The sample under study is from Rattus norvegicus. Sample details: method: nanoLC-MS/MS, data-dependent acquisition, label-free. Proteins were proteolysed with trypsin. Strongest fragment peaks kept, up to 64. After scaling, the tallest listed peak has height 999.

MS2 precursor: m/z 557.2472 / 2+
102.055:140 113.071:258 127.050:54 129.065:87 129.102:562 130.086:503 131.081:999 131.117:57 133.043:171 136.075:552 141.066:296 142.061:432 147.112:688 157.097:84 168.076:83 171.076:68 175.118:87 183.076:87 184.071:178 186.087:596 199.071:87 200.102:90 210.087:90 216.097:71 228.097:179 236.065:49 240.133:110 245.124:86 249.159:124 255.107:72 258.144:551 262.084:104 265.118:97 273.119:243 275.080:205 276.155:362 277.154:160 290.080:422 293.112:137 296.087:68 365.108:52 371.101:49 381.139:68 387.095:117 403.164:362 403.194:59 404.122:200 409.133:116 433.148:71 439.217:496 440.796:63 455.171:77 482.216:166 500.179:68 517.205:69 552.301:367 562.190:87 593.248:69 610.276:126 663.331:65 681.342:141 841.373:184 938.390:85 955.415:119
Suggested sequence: [Carbamidomethyl]-TNC[Carbamidomethyl]ELYEK, good
Monoisotopic mass: 1112.4808 Da | Error: -0.9 ppm | Backbone bonds with an ion: 7 of 7 | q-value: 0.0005 | Species: Rattus norvegicus | Measured neutral mass: 1112.480 Da | Order taken from the database: none
Identified fragments:
- 147.112: y1
- 276.155: y2
- 439.217: y3
- 552.301: y4
- 681.342: y5
- 841.373: y6
- 955.415: y7
- 273.119: b2
- 433.148: b3
- 562.190: b4
- 129.102: y1-H2O
- 130.086: y1-NH3
- 258.144: y2-H2O
- 663.331: y5-H2O
- 938.390: y7-NH3
- 255.107: b2-H2O
- 131.081: a1
- 245.124: a2
- 249.159: int. LY-CO
- 262.084: int. C[Carbamidomethyl]E-CO
- 265.118: int. YE-CO
- 275.080: int. NC[Carbamidomethyl]
- 277.154: int. LY
- 290.080: int. C[Carbamidomethyl]E
- 293.112: int. YE
- 403.164: int. C[Carbamidomethyl]EL
- 404.122: int. NC[Carbamidomethyl]E
- 517.205: int. NC[Carbamidomethyl]EL
- 102.055: immonium E
- 133.043: immonium C(cam)
- 136.075: immonium Y